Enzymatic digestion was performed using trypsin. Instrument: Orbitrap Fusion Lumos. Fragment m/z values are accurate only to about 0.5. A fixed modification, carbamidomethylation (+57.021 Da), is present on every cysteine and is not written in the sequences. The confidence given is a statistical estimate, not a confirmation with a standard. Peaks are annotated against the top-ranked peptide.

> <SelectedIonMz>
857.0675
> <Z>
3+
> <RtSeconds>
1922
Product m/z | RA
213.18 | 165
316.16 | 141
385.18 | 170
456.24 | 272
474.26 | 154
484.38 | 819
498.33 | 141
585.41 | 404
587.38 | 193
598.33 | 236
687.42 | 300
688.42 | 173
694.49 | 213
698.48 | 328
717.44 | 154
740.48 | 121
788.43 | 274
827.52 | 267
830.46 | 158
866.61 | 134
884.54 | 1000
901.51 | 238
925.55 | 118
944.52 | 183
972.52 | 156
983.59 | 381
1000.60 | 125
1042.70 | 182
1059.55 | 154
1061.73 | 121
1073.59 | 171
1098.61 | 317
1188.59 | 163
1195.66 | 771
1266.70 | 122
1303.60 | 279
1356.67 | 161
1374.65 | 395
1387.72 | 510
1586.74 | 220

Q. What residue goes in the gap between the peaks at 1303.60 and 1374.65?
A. gap=71.05; residue=alanine (A); residue mass=71.04

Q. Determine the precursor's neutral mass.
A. Take the m/z, subtract 1.00728, multiply what remains by 3, and you get 2568.181 Da.

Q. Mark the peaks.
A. {"316.16": "b3", "385.18": "b4-H2O", "456.24": "b5-H2O", "474.26": "b5", "484.38": "y4", "585.41": "y5", "587.38": "b6", "598.33": "y11 2+", "698.48": "y6", "788.43": "a8", "827.52": "y7", "884.54": "y8", "944.52": "b9", "983.59": "y9", "1073.59": "b10", "1098.61": "y10", "1188.59": "b11", "1195.66": "y11", "1266.70": "y12", "1303.60": "b12", "1356.67": "b13-H2O", "1374.65": "b13", "1586.74": "b15"}

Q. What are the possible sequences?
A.
  [Acetyl]-SDASALTKQEDDAPDVGELTPPDR - high, 99%